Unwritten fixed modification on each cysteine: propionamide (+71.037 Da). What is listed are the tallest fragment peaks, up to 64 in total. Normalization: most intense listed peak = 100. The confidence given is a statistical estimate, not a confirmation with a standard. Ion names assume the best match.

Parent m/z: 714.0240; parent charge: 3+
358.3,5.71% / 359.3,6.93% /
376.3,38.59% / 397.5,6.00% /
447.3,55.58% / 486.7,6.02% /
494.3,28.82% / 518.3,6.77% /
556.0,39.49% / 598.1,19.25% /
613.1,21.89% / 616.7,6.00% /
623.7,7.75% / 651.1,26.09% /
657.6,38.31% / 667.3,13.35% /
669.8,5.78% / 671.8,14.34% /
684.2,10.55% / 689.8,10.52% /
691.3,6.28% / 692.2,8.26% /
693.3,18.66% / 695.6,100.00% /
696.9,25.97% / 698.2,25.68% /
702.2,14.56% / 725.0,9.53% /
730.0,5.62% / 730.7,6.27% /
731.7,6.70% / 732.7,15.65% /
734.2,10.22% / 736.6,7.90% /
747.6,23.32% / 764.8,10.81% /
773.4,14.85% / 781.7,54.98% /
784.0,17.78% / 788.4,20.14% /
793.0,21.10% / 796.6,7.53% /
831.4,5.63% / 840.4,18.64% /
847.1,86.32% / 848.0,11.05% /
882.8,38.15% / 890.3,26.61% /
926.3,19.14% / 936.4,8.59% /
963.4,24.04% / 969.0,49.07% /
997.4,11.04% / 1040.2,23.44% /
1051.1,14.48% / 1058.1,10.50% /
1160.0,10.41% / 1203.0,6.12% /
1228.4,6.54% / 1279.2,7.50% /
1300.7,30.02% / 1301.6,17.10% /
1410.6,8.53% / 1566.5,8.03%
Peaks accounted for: y3 (376.3); y4 (447.3); y7 (840.4); y13^2+ (764.8); y14^2+ (793.0); y17^2+ (963.4); b12 (1300.7); b12^2+ (651.1); b14^2+ (781.7); b15^2+ (847.1); b16^2+ (882.8); b18^2+ (997.4); y3-18 (358.3); y3-17 (359.3); y6-18 (691.3); y6-17 (692.2); y14-18^2+ (784.0); b12 M+1 (1301.6)
Peptide: ITEVLGNMTVLEMMMAQTK
Chance of being right: 0.90
Mods: none; Elemental formula: C90H158N22O29S4; Theoretical neutral mass: 2139.0448 Da; Precursor mass error: +2.5 ppm; Intensity explained: 38%; Cleavages seen: 8 of 18; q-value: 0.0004; Measured neutral mass: 2139.050 Da

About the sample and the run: Sample species: Eubacterium maltosivorans. Recorded for this sample: material: cells; time: late exponential phase. Proteins were cut into peptides with trypsin. Acquired on LTQ Orbitrap with CID. Fragment m/z values are accurate only to about 0.5.